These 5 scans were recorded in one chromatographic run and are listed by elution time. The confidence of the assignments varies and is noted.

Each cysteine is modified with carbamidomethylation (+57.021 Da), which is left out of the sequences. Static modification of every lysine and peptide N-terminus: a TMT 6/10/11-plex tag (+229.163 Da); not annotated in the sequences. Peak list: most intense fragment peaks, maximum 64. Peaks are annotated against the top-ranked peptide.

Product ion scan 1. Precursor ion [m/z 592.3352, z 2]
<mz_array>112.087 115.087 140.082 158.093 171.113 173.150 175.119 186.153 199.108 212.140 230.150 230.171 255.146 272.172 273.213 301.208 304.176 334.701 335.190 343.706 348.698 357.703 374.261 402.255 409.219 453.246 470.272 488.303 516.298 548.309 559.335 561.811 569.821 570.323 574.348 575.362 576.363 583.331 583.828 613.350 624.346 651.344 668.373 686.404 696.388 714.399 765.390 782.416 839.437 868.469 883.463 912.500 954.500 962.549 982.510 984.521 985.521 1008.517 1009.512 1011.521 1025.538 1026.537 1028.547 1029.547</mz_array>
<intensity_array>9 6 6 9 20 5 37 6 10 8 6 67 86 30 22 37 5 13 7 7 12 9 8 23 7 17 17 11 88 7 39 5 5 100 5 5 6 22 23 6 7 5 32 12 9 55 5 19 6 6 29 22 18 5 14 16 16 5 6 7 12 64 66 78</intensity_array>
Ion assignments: R-NH3 immonium = 112.09, y1-NH3 = 158.09, PT-CO internal = 171.11, y1 = 175.12, PT internal = 199.11, intact tag = 230.17, y2-NH3 = 255.15, y2 = 272.17, a1 = 273.21, b1 = 301.21, a2 = 374.26, b2 = 402.26, y4-NH3 = 453.25, y4 = 470.27, a3 = 488.30, b3 = 516.30, prec-H2O++ = 583.33, prec-NH3++ = 583.83, b4 = 613.35, y6-NH3 = 651.34, y6 = 668.37, a5 = 686.40, b5-H2O = 696.39, b5 = 714.40, y7-NH3 = 765.39, y7 = 782.42, y8 = 883.46, b7 = 912.50
Peptide call: ATNPTPTPR, almost certain, 99%
Mods: only the fixed ones | Monoisotopic mass: 1182.6560 Da | Explained intensity: 55% | Backbone bonds with an ion: 7 of 8 | Residues the ladder does not order: P6-T7

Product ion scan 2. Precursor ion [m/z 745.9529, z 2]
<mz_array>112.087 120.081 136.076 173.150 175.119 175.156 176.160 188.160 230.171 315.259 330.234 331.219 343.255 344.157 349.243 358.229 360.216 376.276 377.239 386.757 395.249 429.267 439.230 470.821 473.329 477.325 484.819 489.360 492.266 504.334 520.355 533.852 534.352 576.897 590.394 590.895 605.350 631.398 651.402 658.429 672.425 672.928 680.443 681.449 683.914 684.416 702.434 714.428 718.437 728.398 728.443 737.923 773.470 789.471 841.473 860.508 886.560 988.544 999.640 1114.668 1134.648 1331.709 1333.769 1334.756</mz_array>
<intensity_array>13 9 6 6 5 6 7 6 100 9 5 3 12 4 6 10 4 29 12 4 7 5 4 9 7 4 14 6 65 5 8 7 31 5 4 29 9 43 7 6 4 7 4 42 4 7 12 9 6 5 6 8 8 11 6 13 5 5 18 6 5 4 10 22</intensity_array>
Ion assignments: F immonium = 120.08, intact tag = 230.17, a1 = 349.24, y1 = 376.28, b1 = 377.24, y2 = 477.33, b2 = 492.27, b3 = 605.35, y4 = 631.40, y5 = 702.43, b4 = 718.44, y6 = 773.47, b5 = 789.47, b6 = 860.51, y7 = 886.56, y8 = 999.64, y9 = 1114.67
Peptide call: FN(deam)LLAAPGTK, almost certain, 99%
Mods: deamidation on N2 | Monoisotopic mass: 1489.8910 Da | Explained intensity: 47% | Backbone bonds with an ion: 8 of 9 | Residues the ladder does not order: P7-G8

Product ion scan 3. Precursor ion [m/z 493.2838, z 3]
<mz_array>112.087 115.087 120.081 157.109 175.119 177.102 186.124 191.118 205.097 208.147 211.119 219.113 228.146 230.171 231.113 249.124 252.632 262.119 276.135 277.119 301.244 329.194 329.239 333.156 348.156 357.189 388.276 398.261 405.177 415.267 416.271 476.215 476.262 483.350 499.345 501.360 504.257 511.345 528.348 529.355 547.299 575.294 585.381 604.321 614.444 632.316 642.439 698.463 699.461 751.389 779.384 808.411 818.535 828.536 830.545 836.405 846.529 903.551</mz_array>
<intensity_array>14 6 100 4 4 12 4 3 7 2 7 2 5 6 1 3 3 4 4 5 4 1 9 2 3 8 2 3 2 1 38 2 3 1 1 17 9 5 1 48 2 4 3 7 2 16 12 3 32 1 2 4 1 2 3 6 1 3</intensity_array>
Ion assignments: R-NH3 immonium = 112.09, F immonium = 120.08, y1-H2O = 157.11, y1 = 175.12, GF-CO internal = 177.10, AF-CO internal = 191.12, GF internal = 205.10, AF internal = 219.11, y2-H2O = 228.15, intact tag = 230.17, y4++ = 252.63, GFG internal = 262.12, FGA internal = 276.14, a1 = 301.24, b1 = 329.24, GFGA internal = 333.16, y3 = 357.19, a2 = 388.28, b2-H2O = 398.26, b2 = 416.27, a3 = 501.36, y4 = 504.26, b3-H2O = 511.35, b3 = 529.36, y5 = 575.29, a4 = 614.44, y6 = 632.32, b4 = 642.44, b5 = 699.46, y7 = 779.38, a6 = 818.54, y8 = 836.41, b6 = 846.53, b7 = 903.55
Peptide call: VSILGFGAFE(-h2o)AR, less likely, 30%

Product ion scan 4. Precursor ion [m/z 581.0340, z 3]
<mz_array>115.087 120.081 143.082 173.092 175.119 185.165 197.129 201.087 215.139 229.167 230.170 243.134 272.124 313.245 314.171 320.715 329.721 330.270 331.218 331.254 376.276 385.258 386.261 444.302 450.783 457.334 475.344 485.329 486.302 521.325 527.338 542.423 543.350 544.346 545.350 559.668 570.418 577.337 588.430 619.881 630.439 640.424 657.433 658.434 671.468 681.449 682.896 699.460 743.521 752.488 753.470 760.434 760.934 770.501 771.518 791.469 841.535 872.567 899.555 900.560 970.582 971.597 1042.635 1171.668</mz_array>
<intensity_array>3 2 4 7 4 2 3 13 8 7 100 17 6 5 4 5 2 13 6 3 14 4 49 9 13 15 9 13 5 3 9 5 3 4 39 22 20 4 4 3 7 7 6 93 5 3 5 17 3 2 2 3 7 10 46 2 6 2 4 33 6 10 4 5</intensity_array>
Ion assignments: none
Peptide call: no reliable match

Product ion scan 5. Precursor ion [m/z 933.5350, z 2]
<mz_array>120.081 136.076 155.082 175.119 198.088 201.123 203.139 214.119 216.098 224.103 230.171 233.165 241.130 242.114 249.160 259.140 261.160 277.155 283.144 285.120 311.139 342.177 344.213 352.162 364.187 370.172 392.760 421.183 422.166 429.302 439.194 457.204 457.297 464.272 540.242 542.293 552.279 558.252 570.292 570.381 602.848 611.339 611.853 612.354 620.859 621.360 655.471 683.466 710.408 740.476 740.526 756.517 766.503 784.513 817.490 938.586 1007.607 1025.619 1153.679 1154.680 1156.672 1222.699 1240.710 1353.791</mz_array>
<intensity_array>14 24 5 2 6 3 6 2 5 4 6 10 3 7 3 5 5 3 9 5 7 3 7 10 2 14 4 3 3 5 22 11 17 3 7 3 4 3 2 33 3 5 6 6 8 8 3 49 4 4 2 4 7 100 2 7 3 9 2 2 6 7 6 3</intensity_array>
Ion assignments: F immonium = 120.08, Y immonium = 136.08, PG internal = 155.08, SQ-H2O internal = 198.09, SL internal = 201.12, y2 = 203.14, SQ internal = 216.10, PGS-H2O internal = 224.10, intact tag = 230.17, FL-CO internal = 233.17, PGS internal = 242.11, LY-CO internal = 249.16, FL internal = 261.16, LY internal = 277.16, YF-CO internal = 283.14, YF internal = 311.14, b1 = 344.21, SLY internal = 364.19, PGSQ internal = 370.17, a2 = 429.30, PGSQS internal = 457.20, b2 = 457.30, PGSQSL internal = 570.29, b3 = 570.38, a4 = 655.47, b4 = 683.47, a5 = 756.52, b5-H2O = 766.50, b5 = 784.51, b7 = 938.59, b8-H2O = 1007.61, b8 = 1025.62, b9 = 1153.68, b9 isotope = 1154.68, b10-H2O = 1222.70, b10 = 1240.71, b11 = 1353.79
Peptide call: NILITPGSQSLYFLA, almost certain, 99%
Mods: only the fixed ones | Monoisotopic mass: 1865.0501 Da | Explained intensity: 75% | Backbone bonds with an ion: 11 of 14 | From protein: Aminotransferase (Synpcc7942_2258, Q31KY1) | Location: 105-119 | Taxon: Synechococcus elongatus | Residues the ladder does not order: P6-G7, Y12-F13, L14-A15

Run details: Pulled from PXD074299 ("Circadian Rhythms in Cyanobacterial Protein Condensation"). The sample originates from Synechococcus elongatus PCC 7942 = FACHB-805. Pellet and supernatant proteins chloroform-methanol extracted, trypsin digested, TMT labelled and fractionated; nano C18 Reprosil column, 180 min ACN gradient, Orbitrap Fusion Lumos DDA top20 HCD. Sample details: strain: PCC 7942; time: dusk; extract: insoluble pellet fraction. Protease for the digest: trypsin. The instrument was Orbitrap Fusion Lumos, and the fragmentation method was HCD.